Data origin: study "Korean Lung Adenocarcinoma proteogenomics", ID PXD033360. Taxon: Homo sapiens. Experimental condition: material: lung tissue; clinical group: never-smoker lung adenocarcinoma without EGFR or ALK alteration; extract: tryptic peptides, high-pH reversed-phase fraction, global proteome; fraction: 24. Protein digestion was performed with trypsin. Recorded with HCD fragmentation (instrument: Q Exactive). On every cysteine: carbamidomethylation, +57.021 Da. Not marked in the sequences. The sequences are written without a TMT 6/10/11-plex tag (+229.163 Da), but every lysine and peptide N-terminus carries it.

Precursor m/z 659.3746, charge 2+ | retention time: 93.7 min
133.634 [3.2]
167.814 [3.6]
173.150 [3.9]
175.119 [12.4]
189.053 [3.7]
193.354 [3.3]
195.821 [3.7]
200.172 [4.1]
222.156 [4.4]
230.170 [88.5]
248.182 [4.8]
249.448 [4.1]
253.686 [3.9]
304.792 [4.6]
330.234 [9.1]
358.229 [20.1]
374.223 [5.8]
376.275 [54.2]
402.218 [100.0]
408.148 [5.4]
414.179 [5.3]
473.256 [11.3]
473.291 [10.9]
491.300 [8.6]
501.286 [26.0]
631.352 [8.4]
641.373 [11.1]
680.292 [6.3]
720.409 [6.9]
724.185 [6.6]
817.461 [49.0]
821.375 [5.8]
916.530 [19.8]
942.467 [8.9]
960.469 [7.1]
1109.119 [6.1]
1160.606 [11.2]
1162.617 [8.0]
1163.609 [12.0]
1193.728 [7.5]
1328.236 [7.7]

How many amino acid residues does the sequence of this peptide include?
Residues: 8.

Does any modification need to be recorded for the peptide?
No modification to report.

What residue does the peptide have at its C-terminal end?
Lysine [K].

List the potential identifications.
GDVPTQDK
Probability: 95%

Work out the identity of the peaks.
230.170 is tag ion | 374.223 is a2 | 376.275 is y1 | 402.218 is b2 | 473.291 is a3 | 491.300 is y2 | 501.286 is b3 | 720.409 is y4 | 817.461 is y5 | 916.530 is y6 | 942.467 is b7

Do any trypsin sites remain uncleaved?
No, none.

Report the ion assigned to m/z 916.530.
The signal at m/z 916.530 is annotated y6: the last 6 residues (VPTQDK), charge 1+.